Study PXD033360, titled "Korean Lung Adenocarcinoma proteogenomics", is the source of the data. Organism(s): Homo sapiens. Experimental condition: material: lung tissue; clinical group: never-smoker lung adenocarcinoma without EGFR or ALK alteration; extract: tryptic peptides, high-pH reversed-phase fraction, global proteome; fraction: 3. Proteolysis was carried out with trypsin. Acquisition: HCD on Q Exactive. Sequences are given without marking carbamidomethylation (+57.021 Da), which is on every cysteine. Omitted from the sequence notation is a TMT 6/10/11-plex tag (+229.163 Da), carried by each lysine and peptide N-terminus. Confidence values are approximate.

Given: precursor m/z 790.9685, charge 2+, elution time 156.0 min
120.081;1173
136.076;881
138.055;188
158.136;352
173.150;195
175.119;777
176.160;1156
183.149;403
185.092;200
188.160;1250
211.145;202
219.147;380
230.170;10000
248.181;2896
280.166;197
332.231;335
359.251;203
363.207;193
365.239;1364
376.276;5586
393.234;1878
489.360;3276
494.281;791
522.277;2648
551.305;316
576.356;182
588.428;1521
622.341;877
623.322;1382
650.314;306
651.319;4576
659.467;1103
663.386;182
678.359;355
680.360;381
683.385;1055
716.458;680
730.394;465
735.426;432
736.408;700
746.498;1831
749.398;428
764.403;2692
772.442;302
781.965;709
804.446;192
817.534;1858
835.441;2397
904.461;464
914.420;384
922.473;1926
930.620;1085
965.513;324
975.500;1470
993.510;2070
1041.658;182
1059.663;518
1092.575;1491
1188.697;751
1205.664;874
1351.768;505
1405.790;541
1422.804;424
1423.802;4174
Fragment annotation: y1 +K at 376.276, y2 +L at 489.360, y3 +V at 588.428, y4 +A at 659.467, y5 +S at 746.498, y6 +A at 817.534, y7 +L at 930.620, y8 +E at 1059.663, y9 +E at 1188.697, b1 +Y at 393.234, b2 +E at 522.277, b3 +E at 651.319, b4 +L at 764.403, b5 +A at 835.441, b6 +S at 922.473, b7 +A at 993.510, b8 +V at 1092.575, b9 +L at 1205.664, y1-NH3 at 359.251, y8-H2O at 1041.658, b6-H2O at 904.461, b7-H2O at 975.500, a1 at 365.239, a2 at 494.281, a3 at 623.322, a4 at 736.408, a7 at 965.513, precursor-H2O++ at 781.965, imm. Y at 136.076, intact tag at 230.170
Matches:
* YEELASAVLK - 0.99
Molecular formula: C67[13C]8H123N13[15N]2O21; Calculated monoisotopic mass: 1579.9227 Da; Share of listed intensity explained: 72%; Bonds covered: 9 of 9; Protein: UDP-glucuronosyltransferase 1A6 (UGT1A6, P19224); Position in protein: 229-238; Species: Homo sapiens; Measured neutral mass: 1579.922 Da